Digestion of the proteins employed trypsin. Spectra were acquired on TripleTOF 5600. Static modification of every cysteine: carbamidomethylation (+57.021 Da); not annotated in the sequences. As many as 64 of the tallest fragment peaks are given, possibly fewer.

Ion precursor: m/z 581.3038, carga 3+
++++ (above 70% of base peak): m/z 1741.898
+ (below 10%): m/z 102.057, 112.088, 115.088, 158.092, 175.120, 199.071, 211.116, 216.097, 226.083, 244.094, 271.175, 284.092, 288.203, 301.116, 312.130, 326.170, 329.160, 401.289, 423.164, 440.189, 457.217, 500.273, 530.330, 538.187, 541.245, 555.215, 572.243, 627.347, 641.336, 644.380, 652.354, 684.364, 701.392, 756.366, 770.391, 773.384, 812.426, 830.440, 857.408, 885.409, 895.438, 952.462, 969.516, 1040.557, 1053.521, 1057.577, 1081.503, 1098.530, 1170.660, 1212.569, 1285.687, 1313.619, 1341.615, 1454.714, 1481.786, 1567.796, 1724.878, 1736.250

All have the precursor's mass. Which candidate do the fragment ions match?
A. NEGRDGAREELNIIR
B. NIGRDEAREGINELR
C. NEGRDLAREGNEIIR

Option: C; peptide: NEGRDLAREGNEIIR. Matched ions (b and y): 12 for A, 10 for B and 20 for C.

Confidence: 99%
Explained peaks:
102.057 → imm(E)
112.088 → imm(R-NH3)
158.092 → y1-NH3+
175.120 → y1+
216.097 → a2+
226.083 → b2-H2O+
244.094 → b2+
271.175 → y2-NH3+
284.092 → b3-NH3+
288.203 → y2+
301.116 → b3+
329.160 → internal GRD
401.289 → y3+
440.189 → b4-NH3+
457.217 → b4+
500.273 → y13+++
530.330 → y4+
555.215 → b5-NH3+
572.243 → b5+
627.347 → y5-NH3+
644.380 → y5+
684.364 → y6-NH3+
701.392 → y6+
756.366 → b7+
812.426 → y7-H2O+
830.440 → y7+
895.438 → b8-NH3+
969.516 → y8-NH3+
1040.557 → y9-NH3+
1057.577 → y9+
1081.503 → b10-NH3+
1098.530 → b10+
1170.660 → y10+
1212.569 → b11+
1285.687 → y11+
1313.619 → a12+
1341.615 → b12+
1454.714 → b13+
1481.786 → y13-NH3+
1567.796 → b14+
1741.898 → precursor+